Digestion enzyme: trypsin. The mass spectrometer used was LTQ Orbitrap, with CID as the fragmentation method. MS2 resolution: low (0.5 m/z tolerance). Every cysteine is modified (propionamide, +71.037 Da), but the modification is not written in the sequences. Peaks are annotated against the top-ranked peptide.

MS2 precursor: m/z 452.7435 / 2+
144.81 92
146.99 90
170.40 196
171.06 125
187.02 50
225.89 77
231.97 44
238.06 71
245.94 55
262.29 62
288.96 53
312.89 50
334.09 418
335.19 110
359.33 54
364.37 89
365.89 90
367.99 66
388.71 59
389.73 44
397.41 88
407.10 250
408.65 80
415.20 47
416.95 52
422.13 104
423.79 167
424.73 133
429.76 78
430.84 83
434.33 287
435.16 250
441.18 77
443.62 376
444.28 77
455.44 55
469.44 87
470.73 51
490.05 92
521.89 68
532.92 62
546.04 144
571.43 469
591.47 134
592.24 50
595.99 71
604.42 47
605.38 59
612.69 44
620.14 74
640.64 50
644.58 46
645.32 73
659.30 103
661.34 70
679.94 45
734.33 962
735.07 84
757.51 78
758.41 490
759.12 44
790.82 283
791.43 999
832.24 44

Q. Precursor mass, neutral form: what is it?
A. Take the m/z, subtract 1.00728, multiply what remains by 2, and you get 903.472 Da.

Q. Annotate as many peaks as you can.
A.
  791.43 y(7)
  734.33 y(6)
  758.41 b(7)
  443.62 precursor-H2O^2
  546.04 b(5)
  171.06 b(2)
  659.30 b(6)
  490.05 y(4)
  146.99 y(1)
  605.38 y(5)
  359.33 y(3)
  415.20 b(4)

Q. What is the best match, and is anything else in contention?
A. {"LGEDMLVK": "99%"}

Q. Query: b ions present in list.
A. b2, b4, b5, b6 and b7.